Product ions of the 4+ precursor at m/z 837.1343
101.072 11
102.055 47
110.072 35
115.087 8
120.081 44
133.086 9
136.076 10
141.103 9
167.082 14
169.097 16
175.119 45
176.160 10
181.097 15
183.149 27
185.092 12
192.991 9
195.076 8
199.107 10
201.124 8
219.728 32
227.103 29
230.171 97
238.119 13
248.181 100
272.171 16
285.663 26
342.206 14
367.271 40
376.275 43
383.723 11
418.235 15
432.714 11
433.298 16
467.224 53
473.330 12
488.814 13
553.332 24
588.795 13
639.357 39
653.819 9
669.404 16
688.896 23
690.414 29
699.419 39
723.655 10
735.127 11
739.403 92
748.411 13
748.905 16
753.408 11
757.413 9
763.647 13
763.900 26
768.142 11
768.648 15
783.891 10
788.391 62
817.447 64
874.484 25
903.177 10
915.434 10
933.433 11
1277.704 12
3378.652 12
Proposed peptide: (+229.16)-RDS(+79.97)LT(+79.97)S(+79.97)PEDELGAEVGDEAGDK(+229.16)K(+229.16) (fairly high, 90%)
Mods: a TMT 6/10/11-plex tag on the N-terminus, phosphorylation on S3, phosphorylation on T5, phosphorylation on S6, a TMT 6/10/11-plex tag on K22 and a TMT 6/10/11-plex tag on K23 | Mass error: +0.3 ppm | Matched intensity: 30% | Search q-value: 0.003
Matched peaks:
* 230.171 = intact tag
* 817.447 = y12²⁺
* 102.055 = imm(E)
* 376.275 = y1
* 367.271 = y2²⁺
* 639.357 = y8²⁺
* 285.663 = b3-H3PO4²⁺
* 553.332 = y6²⁺
* 688.896 = y9²⁺
* 342.206 = b4-H3PO4²⁺
* 488.814 = y5²⁺
* 1277.704 = y8
* 432.714 = b5-H3PO4²⁺
* 753.408 = y10²⁺

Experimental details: The sample analysed here came from Mus musculus. Sample conditions: method: TMT labelled, phosphopeptide enrichment, LC-MS/MS. Digestion protease: trypsin. Tandem mass spectra were obtained by HCD.